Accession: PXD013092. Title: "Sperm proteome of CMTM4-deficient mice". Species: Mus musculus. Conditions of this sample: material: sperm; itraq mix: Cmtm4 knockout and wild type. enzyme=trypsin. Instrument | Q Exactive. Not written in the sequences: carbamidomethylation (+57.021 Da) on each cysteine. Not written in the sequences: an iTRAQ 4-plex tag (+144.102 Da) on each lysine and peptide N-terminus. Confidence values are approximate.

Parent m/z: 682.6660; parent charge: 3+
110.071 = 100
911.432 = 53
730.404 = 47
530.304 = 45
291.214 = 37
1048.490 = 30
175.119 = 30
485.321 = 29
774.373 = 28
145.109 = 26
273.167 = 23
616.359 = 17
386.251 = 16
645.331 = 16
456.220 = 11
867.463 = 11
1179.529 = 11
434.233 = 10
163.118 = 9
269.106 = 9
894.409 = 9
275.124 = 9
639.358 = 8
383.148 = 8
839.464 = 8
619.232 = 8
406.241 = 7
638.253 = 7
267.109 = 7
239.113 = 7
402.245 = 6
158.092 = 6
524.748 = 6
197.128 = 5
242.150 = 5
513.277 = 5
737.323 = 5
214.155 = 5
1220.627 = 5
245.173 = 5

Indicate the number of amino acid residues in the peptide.
Residue count: 15.

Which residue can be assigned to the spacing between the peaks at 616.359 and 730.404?
Gap of 114.045 observed, consistent with residue mass 114.043 for asparagine (N).

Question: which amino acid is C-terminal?
That is arginine (R).

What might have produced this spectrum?
  QLVMNHMHHEDQQVR (prob. 0.99)

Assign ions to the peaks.
m/z 110.07: Imm-H
m/z 145.11: intact tag
m/z 158.09: y1-17
m/z 175.12: y1
m/z 239.11: HE-28 internal
m/z 245.17: a1
m/z 267.11: HE internal
m/z 269.11: HM internal
m/z 273.17: b1
m/z 275.12: HH internal
m/z 383.15: MNH internal
m/z 386.25: b2
m/z 402.25: y3
m/z 434.23: b6^2
m/z 456.22: y7^2
m/z 485.32: b3
m/z 513.28: y4-17
m/z 524.75: y8^2
m/z 530.30: y4
m/z 616.36: b4
m/z 645.33: y5
m/z 730.40: b5
m/z 774.37: y6
m/z 839.46: a6
m/z 867.46: b6
m/z 894.41: y7-17
m/z 911.43: y7
m/z 1048.49: y8
m/z 1179.53: y9

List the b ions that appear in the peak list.
b1, b2, b3, b4, b5 and b6.